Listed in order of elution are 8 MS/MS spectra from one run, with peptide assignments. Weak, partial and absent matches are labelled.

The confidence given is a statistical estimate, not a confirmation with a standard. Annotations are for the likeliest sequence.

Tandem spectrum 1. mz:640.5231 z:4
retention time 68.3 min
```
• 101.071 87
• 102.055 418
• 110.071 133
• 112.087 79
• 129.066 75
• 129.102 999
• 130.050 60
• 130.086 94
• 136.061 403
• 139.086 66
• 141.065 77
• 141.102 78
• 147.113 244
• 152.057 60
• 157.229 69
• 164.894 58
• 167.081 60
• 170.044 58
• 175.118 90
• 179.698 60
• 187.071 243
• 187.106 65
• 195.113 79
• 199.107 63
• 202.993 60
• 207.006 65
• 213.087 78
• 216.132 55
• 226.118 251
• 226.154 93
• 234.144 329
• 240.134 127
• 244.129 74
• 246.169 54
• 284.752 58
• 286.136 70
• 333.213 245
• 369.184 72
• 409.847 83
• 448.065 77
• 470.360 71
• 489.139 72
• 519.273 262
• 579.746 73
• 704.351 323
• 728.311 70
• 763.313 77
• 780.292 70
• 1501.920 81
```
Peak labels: 147.113 [y1+], 234.144 [y2+], 333.213 [y3+], 519.273 [y5+], 704.351 [y8+], 244.129 [b2+], 129.102 [y1-H2O+], 130.086 [y1-NH3+], 226.118 [b2-H2O+], 216.132 [a2+], 101.071 [imm Q], 102.055 [imm E], 112.087 [imm R-NH3]
Interpretation: KDQGDGEDSRS(ph)PEAATEGGAGEVSK as its M+2 isotope [55%]; alternatively KDQGDGEDS(ph)RSPEAATEGGAGEVSK as its M+2 isotope [20%]; alternatively KDQGDGEDSRSPEAAT(ph)EGGAGEVSK as its M+2 isotope [10%]; alternatively another sequence or form [15%]
Neutral mass: 2558.063 Da (M+2 peak)

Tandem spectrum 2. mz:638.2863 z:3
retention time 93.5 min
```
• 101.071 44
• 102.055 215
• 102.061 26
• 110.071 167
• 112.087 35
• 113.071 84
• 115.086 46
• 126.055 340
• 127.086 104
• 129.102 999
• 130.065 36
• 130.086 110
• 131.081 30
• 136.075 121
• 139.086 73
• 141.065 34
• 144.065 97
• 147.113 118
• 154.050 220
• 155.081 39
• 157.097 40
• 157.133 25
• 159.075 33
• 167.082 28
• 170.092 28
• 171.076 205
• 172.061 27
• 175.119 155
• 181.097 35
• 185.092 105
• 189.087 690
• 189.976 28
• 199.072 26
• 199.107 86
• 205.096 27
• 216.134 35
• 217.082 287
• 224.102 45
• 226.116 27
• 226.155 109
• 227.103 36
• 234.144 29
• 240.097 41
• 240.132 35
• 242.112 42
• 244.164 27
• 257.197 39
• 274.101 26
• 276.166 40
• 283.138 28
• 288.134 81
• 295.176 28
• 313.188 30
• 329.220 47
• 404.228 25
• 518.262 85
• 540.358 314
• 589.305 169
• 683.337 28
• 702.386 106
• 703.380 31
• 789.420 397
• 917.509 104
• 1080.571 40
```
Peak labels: 175.119 [y1+], 276.166 [y2+], 404.228 [y3+], 518.262 [y4+], 589.305 [y5+], 702.386 [y6+], 789.420 [y7+], 917.509 [y8+], 1080.571 [y9+], 217.082 [b2+], 274.101 [b3+], 199.072 [b2-H2O+], 189.087 [a2+], 329.220 [int. KSL], 101.071 [imm Q], 102.055 [imm E], 112.087 [imm R-NH3], 136.075 [imm Y]
Interpretation: SEGTTS(ph)TSYKSLANQTR as its M+2 isotope [30%]; alternatively SEGTT(ph)STSYKSLANQTR as its M+2 isotope [25%]; alternatively SEGT(ph)TSTSYKSLANQTR as its M+2 isotope [20%]; alternatively SEGTTSTS(ph)YKSLANQTR as its M+2 isotope [10%]; alternatively another sequence or form [15%]
Neutral mass: 1911.837 Da (M+2 peak)

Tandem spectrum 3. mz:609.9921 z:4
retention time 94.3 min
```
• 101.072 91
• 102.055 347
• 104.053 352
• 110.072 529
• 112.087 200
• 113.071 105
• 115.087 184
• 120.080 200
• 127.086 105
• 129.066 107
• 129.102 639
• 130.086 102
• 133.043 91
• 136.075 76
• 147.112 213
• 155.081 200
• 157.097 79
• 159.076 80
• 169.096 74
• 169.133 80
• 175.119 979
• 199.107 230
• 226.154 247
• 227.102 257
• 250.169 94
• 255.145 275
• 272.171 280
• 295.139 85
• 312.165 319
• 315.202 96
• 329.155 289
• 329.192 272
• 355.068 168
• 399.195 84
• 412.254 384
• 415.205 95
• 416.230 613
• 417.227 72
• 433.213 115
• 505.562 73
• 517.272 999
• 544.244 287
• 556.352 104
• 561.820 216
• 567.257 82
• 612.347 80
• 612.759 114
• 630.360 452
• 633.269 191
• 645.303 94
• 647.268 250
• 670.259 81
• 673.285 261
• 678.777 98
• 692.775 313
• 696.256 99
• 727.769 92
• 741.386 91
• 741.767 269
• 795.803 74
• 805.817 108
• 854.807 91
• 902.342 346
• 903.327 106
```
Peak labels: 175.119 [y1+], 272.171 [y2+], 329.192 [y3+], 416.230 [y4+], 517.272 [y5+], 630.360 [y6+], 329.155 [b3+], 544.244 [b5+], 673.285 [b6+], 255.145 [y2-NH3+], 312.165 [y3-NH3+], 399.195 [y4-NH3+], 612.347 [y6-H2O+], 741.386 [y7-H2O+], 902.342 [b8-H3PO4+], 741.767 [b12-H3PO4++], 854.807 [b14-H3PO4++], 127.086 [int. GP-CO], 155.081 [int. GP], 199.107 [int. PE-CO], 227.102 [int. PE], 101.072 [imm Q], 102.055 [imm E], 112.087 [imm R-NH3], 133.043 [imm C(cam)]
Interpretation: RGDSQEC(cam)S(ph)PRS(ph)C(cam)PELTSGPR as its M+1 isotope [99%]
Share of listed intensity explained: 54%
Neutral mass: 2435.939 Da (M+1 peak)
Order not fixed by the main ion series: R1-D3, S4-Q5, C7-E14

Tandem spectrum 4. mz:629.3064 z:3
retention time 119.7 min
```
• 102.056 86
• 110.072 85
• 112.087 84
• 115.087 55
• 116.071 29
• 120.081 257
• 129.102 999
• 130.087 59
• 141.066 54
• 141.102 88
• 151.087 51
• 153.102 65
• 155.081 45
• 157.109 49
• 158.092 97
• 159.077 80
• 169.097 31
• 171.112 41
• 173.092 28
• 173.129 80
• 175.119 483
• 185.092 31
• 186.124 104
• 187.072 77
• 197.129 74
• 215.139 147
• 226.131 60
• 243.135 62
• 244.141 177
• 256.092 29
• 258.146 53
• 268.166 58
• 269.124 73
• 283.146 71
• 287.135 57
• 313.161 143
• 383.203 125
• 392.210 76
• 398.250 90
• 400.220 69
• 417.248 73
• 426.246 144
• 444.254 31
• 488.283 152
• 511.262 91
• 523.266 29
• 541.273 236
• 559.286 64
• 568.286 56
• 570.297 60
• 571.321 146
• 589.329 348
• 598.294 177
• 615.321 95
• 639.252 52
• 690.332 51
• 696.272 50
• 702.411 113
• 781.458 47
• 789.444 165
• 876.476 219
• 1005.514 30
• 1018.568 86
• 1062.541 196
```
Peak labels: 175.119 [y1+], 417.248 [y3+], 488.283 [y4+], 589.329 [y5+], 702.411 [y6+], 789.444 [y7+], 876.476 [y8+], 1005.514 [y9+], 1062.541 [y10+], 244.141 [b2+], 639.252 [b5+], 696.272 [b6+], 157.109 [y1-H2O+], 158.092 [y1-NH3+], 287.135 [y2-NH3+], 400.220 [y3-NH3+], 571.321 [y5-H2O+], 523.266 [y10-NH3++], 615.321 [y12-H2O++], 226.131 [b2-H2O+], 313.161 [b3-H3PO4+], 426.246 [b4-H3PO4+], 541.273 [b5-H3PO4+], 598.294 [b6-H3PO4+], 392.210 [b8-H3PO4++], 155.081 [int. TA-H2O], 159.077 [int. GE-CO], 173.092 [int. TA], 186.124 [int. GK], 187.072 [int. GE], 197.129 [int. LT-H2O], 215.139 [int. LT], 243.135 [int. LE], 102.056 [imm E], 112.087 [imm R-NH3]
Interpretation: RSS(ph)LN(deam)GKGESSLTALER [90%]
Share of listed intensity explained: 59%
Neutral mass: 1884.897 Da
Order not fixed by the main ion series: R1-S2, S3-N5, L15-E16

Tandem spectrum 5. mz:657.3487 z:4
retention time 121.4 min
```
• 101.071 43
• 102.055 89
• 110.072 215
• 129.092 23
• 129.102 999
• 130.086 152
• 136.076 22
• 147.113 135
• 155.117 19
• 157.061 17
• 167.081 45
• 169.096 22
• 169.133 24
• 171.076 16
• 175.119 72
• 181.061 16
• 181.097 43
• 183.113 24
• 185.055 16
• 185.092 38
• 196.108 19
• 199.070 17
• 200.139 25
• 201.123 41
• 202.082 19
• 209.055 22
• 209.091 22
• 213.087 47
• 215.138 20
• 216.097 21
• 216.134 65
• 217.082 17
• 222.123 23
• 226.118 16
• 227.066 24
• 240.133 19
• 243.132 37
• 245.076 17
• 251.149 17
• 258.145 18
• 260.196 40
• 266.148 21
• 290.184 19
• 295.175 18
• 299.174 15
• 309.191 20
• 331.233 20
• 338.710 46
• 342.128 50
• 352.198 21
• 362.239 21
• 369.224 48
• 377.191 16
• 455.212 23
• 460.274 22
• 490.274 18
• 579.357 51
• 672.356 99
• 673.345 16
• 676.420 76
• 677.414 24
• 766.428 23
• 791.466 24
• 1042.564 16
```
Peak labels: 147.113 [y1+], 331.233 [y3+], 460.274 [y4+], 672.356 [y6+], 1042.564 [y9+], 766.428 [y14++], 200.139 [b2+], 129.102 [y1-H2O+], 130.086 [y1-NH3+], 201.123 [y2-NH3+], 183.113 [b2-NH3+], 240.133 [int. PAA], 342.128 [int. PDE], 377.191 [int. PAAH], 455.212 [int. PDEL], 490.274 [int. PAAHL], 102.055 [imm E], 110.072 [imm H]
Interpretation: AKTS(ph)PVKSNTPAAHLEIKPDELAK as its M+1 isotope [40%]; alternatively AKTSPVKSNT(ph)PAAHLEIKPDELAK as its M+1 isotope [35%]; alternatively AKTSPVKS(ph)NTPAAHLEIKPDELAK as its M+1 isotope [10%]; alternatively AKT(ph)SPVKSNTPAAHLEIKPDELAK as its M+1 isotope [5%]
Neutral mass: 2625.366 Da (M+1 peak)

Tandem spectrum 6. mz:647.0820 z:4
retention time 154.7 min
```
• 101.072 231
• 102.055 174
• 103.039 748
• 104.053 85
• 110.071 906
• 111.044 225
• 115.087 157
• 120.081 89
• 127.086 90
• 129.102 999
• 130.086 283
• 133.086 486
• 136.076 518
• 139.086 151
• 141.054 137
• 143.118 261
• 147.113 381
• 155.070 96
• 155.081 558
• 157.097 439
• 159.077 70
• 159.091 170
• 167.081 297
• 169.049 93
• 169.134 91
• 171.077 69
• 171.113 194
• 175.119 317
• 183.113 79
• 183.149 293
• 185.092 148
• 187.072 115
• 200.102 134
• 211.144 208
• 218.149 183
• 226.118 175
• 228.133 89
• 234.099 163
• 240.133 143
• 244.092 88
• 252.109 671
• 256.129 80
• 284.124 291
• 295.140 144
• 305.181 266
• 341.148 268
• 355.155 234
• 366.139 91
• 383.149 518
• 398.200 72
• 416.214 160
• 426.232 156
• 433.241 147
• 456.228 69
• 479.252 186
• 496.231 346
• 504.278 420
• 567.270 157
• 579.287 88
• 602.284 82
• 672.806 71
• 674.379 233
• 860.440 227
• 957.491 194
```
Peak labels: 147.113 [y1+], 218.149 [y2+], 305.181 [y3+], 433.241 [y4+], 504.278 [y5+], 674.379 [y7+], 860.440 [y9+], 957.491 [y10+], 479.252 [y10++], 252.109 [b3+], 383.149 [b4+], 496.231 [b5+], 567.270 [b6+], 129.102 [y1-H2O+], 130.086 [y1-NH3+], 416.214 [y4-NH3+], 234.099 [b3-H2O+], 355.155 [a4+], 244.092 [int. GEG], 256.129 [int. TPG], 284.124 [int. PGE], 101.072 [imm Q], 102.055 [imm E], 104.053 [imm M], 110.071 [imm H]
Interpretation: GGHMIAVS(ph)PQKQVITPGEGIAQSAK as its M+1 isotope [90%]; alternatively GGHMIAVSPQKQVIT(ph)PGEGIAQSAK as its M+1 isotope [5%]
Share of listed intensity explained: 50%
Neutral mass: 2584.299 Da (M+1 peak)
Order not fixed by the main ion series: G1-H3, V7-T15, G17-E18, G19-I20

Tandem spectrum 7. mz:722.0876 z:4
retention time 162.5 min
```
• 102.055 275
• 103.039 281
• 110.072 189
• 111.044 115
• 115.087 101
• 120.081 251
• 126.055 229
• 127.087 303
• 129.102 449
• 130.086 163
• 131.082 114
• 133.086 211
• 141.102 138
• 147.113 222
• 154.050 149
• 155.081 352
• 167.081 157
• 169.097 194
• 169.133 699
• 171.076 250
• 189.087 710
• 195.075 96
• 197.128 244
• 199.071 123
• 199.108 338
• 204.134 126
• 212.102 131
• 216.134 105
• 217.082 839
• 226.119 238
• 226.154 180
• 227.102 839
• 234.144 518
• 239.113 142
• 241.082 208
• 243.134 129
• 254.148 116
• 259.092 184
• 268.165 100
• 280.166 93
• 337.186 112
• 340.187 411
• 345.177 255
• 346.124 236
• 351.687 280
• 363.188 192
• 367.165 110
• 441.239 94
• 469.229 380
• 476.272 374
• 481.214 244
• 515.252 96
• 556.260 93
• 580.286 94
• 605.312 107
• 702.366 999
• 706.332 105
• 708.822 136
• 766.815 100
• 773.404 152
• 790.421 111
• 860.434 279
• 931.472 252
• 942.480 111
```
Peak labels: 147.113 [y1+], 234.144 [y2+], 363.188 [y3+], 476.272 [y4+], 605.312 [y5+], 702.366 [y6+], 351.687 [y6++], 773.404 [y7+], 860.434 [y8+], 931.472 [y9+], 217.082 [b2+], 346.124 [b3+], 766.815 [b13++], 129.102 [y1-H2O+], 130.086 [y1-NH3+], 216.134 [y2-H2O+], 345.177 [y3-H2O+], 199.071 [b2-H2O+], 189.087 [a2+], 226.119 [int. PAG], 254.148 [int. GPV], 268.165 [int. PVA], 340.187 [int. PEL], 469.229 [int. PELE], 481.214 [int. THQN], 556.260 [int. PELES], 102.055 [imm E], 110.072 [imm H]
Interpretation: SEEETS(ph)PLVTHQNPAGPVASAPELESK as its M+1 isotope [70%]; alternatively SEEET(ph)SPLVTHQNPAGPVASAPELESK as its M+1 isotope [10%]; alternatively SEEETSPLVT(ph)HQNPAGPVASAPELESK as its M+1 isotope [5%]
Neutral mass: 2884.321 Da (M+1 peak)

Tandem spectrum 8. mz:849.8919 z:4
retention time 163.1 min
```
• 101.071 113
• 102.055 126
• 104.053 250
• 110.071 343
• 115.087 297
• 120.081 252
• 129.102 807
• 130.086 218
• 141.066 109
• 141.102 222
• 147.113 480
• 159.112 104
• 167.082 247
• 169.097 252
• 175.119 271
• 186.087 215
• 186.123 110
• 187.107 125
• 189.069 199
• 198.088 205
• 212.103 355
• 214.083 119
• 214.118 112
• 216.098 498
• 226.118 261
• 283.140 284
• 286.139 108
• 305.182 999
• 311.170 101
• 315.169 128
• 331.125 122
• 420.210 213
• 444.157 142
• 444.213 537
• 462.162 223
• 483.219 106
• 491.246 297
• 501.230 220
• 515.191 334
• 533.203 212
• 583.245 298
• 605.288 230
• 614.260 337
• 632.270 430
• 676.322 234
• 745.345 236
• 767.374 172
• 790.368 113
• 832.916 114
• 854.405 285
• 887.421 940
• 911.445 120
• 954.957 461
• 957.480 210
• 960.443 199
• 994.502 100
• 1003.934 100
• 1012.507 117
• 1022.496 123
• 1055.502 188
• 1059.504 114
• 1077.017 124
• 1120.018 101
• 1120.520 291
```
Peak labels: 147.113 [y1+], 305.182 [y3+], 420.210 [y4+], 491.246 [y5+], 605.288 [y6+], 676.322 [y7+], 790.368 [y8+], 887.421 [y9+], 444.213 [y9++], 1055.502 [y11+], 1003.934 [y21++], 189.069 [b2+], 462.162 [b5+], 533.203 [b6+], 632.270 [b7+], 745.345 [b8+], 960.443 [b10+], 1059.504 [b11+], 129.102 [y1-H2O+], 130.086 [y1-NH3+], 911.445 [y20-H3PO4++], 954.957 [y21-H3PO4++], 444.157 [b5-H2O+], 515.191 [b6-H2O+], 614.260 [b7-H2O+], 141.102 [int. PA-CO], 159.112 [int. VS-CO], 169.097 [int. PA], 186.087 [int. NA], 186.123 [int. NV-CO], 187.107 [int. VS], 198.088 [int. TN-H2O], 212.103 [int. PN], 214.118 [int. NV], 216.098 [int. TN], 283.140 [int. APN], 286.139 [int. DAV], 315.169 [int. TNV], 331.125 [int. GGTD], 583.245 [int. PNANAD], 104.053 [imm M]
Interpretation: MGGTDAVITNVSGSVSSAGRPASAS(ph)PAPNANADGTK as its M+1 isotope [55%]; alternatively MGGTDAVITNVSGSVSS(ph)AGRPASASPAPNANADGTK as its M+1 isotope [20%]; alternatively MGGTDAVITNVSGSVSSAGRPAS(ph)ASPAPNANADGTK as its M+1 isotope [15%]
Neutral mass: 3395.538 Da (M+1 peak)

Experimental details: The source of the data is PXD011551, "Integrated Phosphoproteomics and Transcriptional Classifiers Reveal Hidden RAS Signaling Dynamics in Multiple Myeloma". Sample source (organism): Homo sapiens. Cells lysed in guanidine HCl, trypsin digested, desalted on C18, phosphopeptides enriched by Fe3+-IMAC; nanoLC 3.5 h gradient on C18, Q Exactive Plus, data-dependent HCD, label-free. Conditions of this sample: health: multiple myeloma; strain: MM.1S; extract: phosphopeptide enrichment (Fe3+-IMAC). Digestion was done with trypsin. Run on Q Exactive Plus, fragmented with HCD.